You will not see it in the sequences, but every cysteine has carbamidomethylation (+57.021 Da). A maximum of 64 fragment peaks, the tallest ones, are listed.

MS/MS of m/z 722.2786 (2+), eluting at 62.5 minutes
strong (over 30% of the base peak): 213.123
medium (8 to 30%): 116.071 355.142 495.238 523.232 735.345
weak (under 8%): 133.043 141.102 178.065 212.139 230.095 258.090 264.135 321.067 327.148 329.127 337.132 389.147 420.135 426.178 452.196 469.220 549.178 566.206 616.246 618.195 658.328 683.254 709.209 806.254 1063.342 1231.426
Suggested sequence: CCVECPPCPAPP (secure)
Calculated monoisotopic mass: 1442.5451 Da
Precursor error: -1.7 ppm
Protein match: Immunoglobulin heavy constant gamma 2 (IGHG2, P01859)
Location: 102-113
Protein's organism: Homo sapiens
Observed mass: 1442.543 Da
Fragment assignments:
y1 116.071
a1 133.043
y2 213.123
int(CP-CO) 230.095
int(CP) 258.090
b2 321.067
int(CPA) 329.127
int(CPP) 355.142
int(CVE) 389.147
b3 420.135
int(PCPA) 426.178
int(PPCP) 452.196
int(PPCPA) 523.232
b4 549.178
b5 709.209
y7 735.345
b6 806.254
b8 1063.342
b10 1231.426

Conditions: Species in the dataset: Mycobacterium tuberculosis and Homo sapiens. The sample: extract: FASP tryptic digest. Digestion enzyme: trypsin. Fragmentation: HCD; instrument: Q Exactive.